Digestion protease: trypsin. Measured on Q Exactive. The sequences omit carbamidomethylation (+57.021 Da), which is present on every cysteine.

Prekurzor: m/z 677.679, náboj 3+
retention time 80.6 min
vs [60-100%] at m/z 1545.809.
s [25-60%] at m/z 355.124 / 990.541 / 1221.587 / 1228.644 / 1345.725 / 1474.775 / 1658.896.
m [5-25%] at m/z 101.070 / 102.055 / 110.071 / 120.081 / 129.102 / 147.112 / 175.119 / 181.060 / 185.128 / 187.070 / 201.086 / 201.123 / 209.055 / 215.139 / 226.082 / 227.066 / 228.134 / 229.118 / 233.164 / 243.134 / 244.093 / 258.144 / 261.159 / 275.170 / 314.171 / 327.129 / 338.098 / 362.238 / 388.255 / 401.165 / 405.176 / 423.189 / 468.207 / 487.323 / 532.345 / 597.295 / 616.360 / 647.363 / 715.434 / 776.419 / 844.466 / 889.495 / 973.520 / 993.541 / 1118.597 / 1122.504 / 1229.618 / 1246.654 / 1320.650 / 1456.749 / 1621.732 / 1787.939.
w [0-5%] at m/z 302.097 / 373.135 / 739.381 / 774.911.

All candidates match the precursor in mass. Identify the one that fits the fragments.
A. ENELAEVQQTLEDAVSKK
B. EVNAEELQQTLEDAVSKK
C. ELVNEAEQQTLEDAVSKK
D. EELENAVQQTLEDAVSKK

A, which is ENELAEVQQTLEDAVSKK.

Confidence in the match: 0.99
Annotation: 1545.809 is y14 | 355.124 is b3-H2O | 1345.725 is y12 | 990.541 is y9 | 1474.775 is y13 | 1228.644 is y11-H2O | 1658.896 is y15 | 226.082 is b2-H2O | 102.055 is a1 | 1118.597 is y10 | 129.102 is y1-H2O | 776.419 is y7 | 201.086 is internal-AE | 201.123 is internal-EV-CO | 244.093 is b2 | 468.207 is b4-H2O | 147.112 is y1 | 532.345 is y5 | 889.495 is y8 | 362.238 is y3 | 229.118 is internal-EV | 1787.939 is y16 | 228.134 is internal-VQ | 647.363 is y6 | 1246.654 is y11 | 973.520 is y9-NH3 | 101.070 is imm Q | 215.139 is internal-TL | 258.144 is internal-AVS | 187.070 is internal-DA | 1456.749 is y13-H2O | 243.134 is internal-EL | 185.128 is internal-LA | 314.171 is internal-ELA | 227.066 is b2-NH3 | 373.135 is b3
Likely co-fragmented peptide: DKENHAQIADVVGEDLEEVEVLQK (4+), giving 275.170 is y2 | 388.255 is y3 | 487.323 is y4 | 715.434 is y6 | 1221.587 is b11 | 1320.650 is b12 | 1621.732 is b15